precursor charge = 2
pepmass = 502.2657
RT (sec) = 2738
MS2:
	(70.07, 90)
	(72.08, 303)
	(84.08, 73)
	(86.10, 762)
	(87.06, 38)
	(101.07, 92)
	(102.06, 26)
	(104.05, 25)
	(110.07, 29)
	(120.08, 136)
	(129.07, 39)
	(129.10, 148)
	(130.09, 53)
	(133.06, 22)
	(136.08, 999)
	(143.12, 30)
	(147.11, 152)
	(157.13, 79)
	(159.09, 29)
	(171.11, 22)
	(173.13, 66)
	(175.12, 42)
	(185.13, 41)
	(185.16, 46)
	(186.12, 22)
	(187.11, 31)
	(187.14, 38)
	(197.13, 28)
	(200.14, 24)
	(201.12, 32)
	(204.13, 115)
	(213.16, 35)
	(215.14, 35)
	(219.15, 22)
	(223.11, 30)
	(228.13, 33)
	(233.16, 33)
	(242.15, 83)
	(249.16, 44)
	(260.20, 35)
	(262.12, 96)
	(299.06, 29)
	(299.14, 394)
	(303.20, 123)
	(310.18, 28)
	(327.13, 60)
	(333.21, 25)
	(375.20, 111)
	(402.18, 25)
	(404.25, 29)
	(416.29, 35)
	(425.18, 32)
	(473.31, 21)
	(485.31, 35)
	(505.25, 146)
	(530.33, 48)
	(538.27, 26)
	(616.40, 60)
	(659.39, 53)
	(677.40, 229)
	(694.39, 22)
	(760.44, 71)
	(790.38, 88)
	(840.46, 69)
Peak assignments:
147.11 → y1+ +K
204.13 → y2+ +G
303.20 → y3+ +V
416.29 → y4+ +I
530.33 → y5+ +N
677.40 → y6+ +F
840.46 → y7+ +Y
327.13 → b2+ +YY
129.10 → y1-H2O+
130.09 → y1-NH3+
186.12 → y2-H2O+
187.11 → y2-NH3+
299.14 → a2+
185.16 → int(IV-CO)
200.14 → int(NI-CO)
213.16 → int(IV)
228.13 → int(NI)
262.12 → int(FN)
375.20 → int(FNI)
425.18 → int(YFN)
538.27 → int(YFNI)
72.08 → immonium V
84.08 → immonium K-NH3
86.10 → immonium L/I
87.06 → immonium N
120.08 → immonium F
136.08 → immonium Y
Candidates, best first:
1. YYFNIVGK	0.99
Modifications: none
Molecular formula: C50H70N10O12
Monoisotopic mass: 1002.5175 Da
Mass error: -0.6 ppm
Bonds covered: 7 of 7
Neutral mass: 1002.517 Da
Residues the ladder does not order: none

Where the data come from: Cleavage enzyme: trypsin.